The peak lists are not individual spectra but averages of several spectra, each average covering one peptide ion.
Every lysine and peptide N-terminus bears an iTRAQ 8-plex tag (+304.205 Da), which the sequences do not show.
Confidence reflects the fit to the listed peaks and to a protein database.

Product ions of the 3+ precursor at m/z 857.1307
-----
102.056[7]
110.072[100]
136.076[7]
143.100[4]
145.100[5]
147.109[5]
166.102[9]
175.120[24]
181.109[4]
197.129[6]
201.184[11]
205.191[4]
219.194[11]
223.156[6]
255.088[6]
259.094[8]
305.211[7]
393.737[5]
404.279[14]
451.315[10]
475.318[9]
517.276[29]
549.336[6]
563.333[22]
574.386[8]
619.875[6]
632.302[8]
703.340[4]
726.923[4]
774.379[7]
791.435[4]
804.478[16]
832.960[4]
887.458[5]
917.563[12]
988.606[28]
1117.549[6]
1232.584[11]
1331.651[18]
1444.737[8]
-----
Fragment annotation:
y1 +R 175.12
y4 +NLD 517.28
y5 +N(deam) 632.30
y6 +A 703.34
y7 +A 774.38
y8 +L 887.46
y10 +ET 1117.55
y11 +D 1232.58
y12 +V 1331.65
y13 +I 1444.74
b1 +V 404.28
b2 +A 475.32
b3 +V 574.39
b5 +TE 804.48
b6 +L 917.56
b7 +A 988.61
b8(2+) +H 563.33
b9(2+) +I 619.88
b11(2+) +VD 726.92
b12(2+) +E 791.44
b13-H2O(2+) 832.96
imm(E) 102.06
imm(H) 110.07
whole tag 305.21
Possible peptides:
1. VAVTELAHIVDETLAAN(deam)NLDR (0.95)
Matched intensity: 77% | Protein match: Beta-ketoacyl-[acyl-carrier-protein] synthase III (fabH, P0A6R0) | Protein positions: 215-235 | Species: Escherichia coli

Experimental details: Material from Escherichia coli was analysed. Fragmentation: HCD.